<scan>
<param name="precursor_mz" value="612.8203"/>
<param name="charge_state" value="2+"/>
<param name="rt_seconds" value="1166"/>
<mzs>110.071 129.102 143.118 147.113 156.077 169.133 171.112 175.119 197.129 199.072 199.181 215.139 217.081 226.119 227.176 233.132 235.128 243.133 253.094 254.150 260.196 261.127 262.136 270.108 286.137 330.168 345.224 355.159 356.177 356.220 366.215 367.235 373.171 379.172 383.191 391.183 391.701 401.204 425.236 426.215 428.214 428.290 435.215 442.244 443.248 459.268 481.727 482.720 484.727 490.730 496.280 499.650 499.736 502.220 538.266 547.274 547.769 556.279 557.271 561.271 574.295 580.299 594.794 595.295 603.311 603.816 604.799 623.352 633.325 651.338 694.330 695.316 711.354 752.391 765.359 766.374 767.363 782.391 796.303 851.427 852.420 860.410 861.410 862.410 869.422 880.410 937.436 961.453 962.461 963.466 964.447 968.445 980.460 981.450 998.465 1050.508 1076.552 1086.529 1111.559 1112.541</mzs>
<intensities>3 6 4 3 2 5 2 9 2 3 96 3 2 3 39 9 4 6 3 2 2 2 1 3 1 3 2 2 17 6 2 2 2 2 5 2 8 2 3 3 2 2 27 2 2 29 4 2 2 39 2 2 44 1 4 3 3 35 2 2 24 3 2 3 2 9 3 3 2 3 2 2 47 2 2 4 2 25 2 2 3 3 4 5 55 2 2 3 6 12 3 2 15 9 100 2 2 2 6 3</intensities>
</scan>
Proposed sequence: LIESAHDNGLR (secure)
Modifications: none | Error: +0.2 ppm | Share of listed intensity explained: 81% | Bond coverage: 10 of 10 | Order taken from the database: none
Fragment ions:
110.071 → imm H
143.118 → internal GL-CO
171.112 → internal GL
175.119 → y1
199.072 → internal ES-H2O
199.181 → a2
215.139 → internal IE-CO
217.081 → internal ES
227.176 → b2
243.133 → internal IE
253.094 → internal HD
330.168 → internal IES
345.224 → y3
356.177 → y6++
356.220 → b3
391.701 → y7++
401.204 → internal IESA
425.236 → b4-H2O
435.215 → y8++
442.244 → y4-NH3
443.248 → b4
459.268 → y4
490.730 → y9-H2O++
496.280 → b5-H2O
499.736 → y9++
547.274 → y10-H2O++
547.769 → y10-NH3++
556.279 → y10++
557.271 → y5-NH3
574.295 → y5
603.816 → prec-H2O++
694.330 → y6-NH3
711.354 → y6
765.359 → y7-NH3
766.374 → b7
782.391 → y7
852.420 → a8
862.410 → b8-H2O
869.422 → y8
880.410 → b8
937.436 → b9
980.460 → y9-H2O
998.465 → y9
1111.559 → y10

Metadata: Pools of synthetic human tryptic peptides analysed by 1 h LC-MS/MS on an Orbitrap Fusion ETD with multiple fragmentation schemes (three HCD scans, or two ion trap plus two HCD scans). Recorded for this sample: run type: standard. Ions fragmented via HCD. The sample consists of synthetic peptides.